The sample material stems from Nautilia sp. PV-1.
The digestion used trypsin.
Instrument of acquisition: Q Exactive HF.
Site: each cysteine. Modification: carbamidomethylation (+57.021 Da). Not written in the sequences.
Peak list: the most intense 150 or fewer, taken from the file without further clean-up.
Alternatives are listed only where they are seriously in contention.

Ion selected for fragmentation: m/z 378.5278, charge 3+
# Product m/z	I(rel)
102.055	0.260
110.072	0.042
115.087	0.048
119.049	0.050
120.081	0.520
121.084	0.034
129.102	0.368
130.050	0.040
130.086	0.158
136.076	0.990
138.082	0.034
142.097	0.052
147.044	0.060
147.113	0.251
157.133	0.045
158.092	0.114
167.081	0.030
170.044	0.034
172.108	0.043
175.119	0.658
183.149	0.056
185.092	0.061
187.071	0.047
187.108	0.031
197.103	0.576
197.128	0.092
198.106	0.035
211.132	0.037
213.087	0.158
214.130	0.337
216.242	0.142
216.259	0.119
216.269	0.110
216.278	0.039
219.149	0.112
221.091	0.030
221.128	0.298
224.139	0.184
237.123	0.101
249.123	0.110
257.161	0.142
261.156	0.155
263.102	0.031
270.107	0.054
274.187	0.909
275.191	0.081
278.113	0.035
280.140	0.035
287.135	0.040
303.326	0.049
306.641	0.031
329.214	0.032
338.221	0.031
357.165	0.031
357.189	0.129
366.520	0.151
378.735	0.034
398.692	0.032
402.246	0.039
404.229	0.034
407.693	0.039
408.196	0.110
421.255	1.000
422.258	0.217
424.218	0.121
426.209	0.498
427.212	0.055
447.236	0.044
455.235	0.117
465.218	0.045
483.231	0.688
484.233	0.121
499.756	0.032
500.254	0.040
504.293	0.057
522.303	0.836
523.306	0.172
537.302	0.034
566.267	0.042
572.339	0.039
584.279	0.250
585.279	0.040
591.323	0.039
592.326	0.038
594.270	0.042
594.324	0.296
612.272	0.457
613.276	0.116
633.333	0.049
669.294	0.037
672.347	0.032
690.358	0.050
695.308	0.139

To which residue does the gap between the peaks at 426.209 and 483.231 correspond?
Gap of 57.022 observed, consistent with residue mass 57.021 for glycine (G).

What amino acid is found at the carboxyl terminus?
Arginine, written R.

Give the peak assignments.
175.12 y1; 274.19 y2; 421.26 y3; 211.13 y3^2; 522.30 y4; 214.13 b2; 426.21 b4; 483.23 b5; 612.27 b6; 306.64 b6^2; 357.17 b7^2; 158.09 y1-NH3; 257.16 y2-NH3; 404.23 y3-NH3; 504.29 y4-H2O; 633.33 y5-H2O; 690.36 y6-H2O; 197.10 b2-NH3; 408.20 b4-H2O; 465.22 b5-H2O; 695.31 b7-H2O; 455.24 a5; 584.28 a6; 185.09 internal PD-CO; 187.07 internal GE; 213.09 internal PD; 221.13 internal TF-CO; 249.12 internal TF; 270.11 internal PDG; 102.06 immonium E; 120.08 immonium F; 121.08 immonium F isotope; 198.11 b2-NH3 isotope; 275.19 y2 isotope; 422.26 y3 isotope; 427.21 b4 isotope; 484.23 b5 isotope; 523.31 y4 isotope; 585.28 a6 isotope; 613.28 b6 isotope

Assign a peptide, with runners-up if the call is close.
GRPDGETFVR
Match confidence: very strong, 99%